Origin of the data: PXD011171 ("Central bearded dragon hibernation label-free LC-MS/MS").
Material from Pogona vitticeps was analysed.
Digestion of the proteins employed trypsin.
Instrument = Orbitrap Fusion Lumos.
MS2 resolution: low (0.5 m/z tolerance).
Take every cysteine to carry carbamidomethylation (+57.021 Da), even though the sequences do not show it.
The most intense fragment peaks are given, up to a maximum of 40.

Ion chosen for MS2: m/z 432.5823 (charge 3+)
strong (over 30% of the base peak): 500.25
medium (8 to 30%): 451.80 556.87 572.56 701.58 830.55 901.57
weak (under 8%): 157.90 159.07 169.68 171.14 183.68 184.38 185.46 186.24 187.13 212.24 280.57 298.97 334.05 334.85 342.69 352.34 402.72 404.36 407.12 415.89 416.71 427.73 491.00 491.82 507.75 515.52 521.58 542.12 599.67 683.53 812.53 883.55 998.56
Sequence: SPLPAEEGLKVR (confidence 99%)
Calculated mass: 1294.7245 Da
Error: +0.4 ppm
Explained intensity: 64%
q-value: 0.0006
Observed mass: 1294.725 Da
Order not shown by the fragments: S1-L3, L9-R12
Peak labels: 500.25 -> y9++; 901.57 -> y8; 830.55 -> y7; 701.58 -> y6; 572.56 -> y5; 998.56 -> y9; 415.89 -> y7++; 491.00 -> y9-H2O++; 812.53 -> y7-H2O; 515.52 -> y4